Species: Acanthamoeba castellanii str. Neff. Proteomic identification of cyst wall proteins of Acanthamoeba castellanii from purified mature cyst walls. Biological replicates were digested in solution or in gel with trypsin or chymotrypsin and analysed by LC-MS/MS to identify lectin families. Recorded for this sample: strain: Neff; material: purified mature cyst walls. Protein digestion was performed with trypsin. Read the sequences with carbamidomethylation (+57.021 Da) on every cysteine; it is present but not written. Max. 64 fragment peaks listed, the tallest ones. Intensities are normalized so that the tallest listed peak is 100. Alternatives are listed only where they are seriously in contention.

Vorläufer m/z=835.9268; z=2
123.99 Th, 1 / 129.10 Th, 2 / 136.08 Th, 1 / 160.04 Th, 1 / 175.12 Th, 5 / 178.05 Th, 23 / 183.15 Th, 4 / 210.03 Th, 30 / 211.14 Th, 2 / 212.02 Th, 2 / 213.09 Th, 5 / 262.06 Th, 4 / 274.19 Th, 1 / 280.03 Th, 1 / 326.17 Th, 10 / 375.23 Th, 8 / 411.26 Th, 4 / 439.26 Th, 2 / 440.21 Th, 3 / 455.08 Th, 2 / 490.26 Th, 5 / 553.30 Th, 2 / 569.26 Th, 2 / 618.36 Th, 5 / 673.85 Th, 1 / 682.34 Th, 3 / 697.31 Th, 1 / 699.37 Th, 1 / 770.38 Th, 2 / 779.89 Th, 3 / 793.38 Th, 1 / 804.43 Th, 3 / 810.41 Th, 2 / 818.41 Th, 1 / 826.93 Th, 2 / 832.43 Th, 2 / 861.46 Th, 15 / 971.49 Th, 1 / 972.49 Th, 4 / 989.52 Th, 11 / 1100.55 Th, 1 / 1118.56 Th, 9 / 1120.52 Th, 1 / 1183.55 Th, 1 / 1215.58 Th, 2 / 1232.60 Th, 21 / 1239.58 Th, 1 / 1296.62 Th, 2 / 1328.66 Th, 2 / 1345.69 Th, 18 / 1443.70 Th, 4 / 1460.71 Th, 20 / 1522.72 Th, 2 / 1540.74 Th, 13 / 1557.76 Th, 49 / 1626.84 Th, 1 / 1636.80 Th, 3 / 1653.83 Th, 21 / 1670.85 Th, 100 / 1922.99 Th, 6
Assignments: 175.12 is y1 +R | 274.19 is y2 +V | 375.23 is y3 +T | 490.26 is y4 +D | 618.36 is y5 +K | 804.43 is y6 +W | 861.46 is y7 +G | 989.52 is y8 +Q | 1118.56 is y9 +E | 1232.60 is y10 +N | 1345.69 is y11 +L | 1460.71 is y12 +D | 1557.76 is y13 +P | 211.14 is b2 +LP | 326.17 is b3 +D | 439.26 is b4 +L | 553.30 is b5 +N | 682.34 is b6 +E | 810.41 is b7 +Q | 1296.62 is b11 | 972.49 is y8-NH3 | 1100.55 is y9-H2O | 1215.58 is y10-NH3 | 1328.66 is y11-NH3 | 1443.70 is y12-NH3 | 1540.74 is y13-NH3 | 770.38 is y13-H2O++ | 183.15 is a2 | 411.26 is a4 | 826.93 is precursor-H2O++ | 1670.85 is precursor | 213.09 is int. PD | 440.21 is int. PDLN | 569.26 is int. PDLNE | 697.31 is int. PDLNEQ
Best hit: LPDLNEQGWKDTVR (99%)
PTMs: none; Molecular formula: C73H115N21O24; Calculated mass: 1669.8424 Da; Explained intensity: 75%; Bond coverage: 13 of 13; Species: Acanthamoeba castellanii; Precursor neutral mass: 1669.839 Da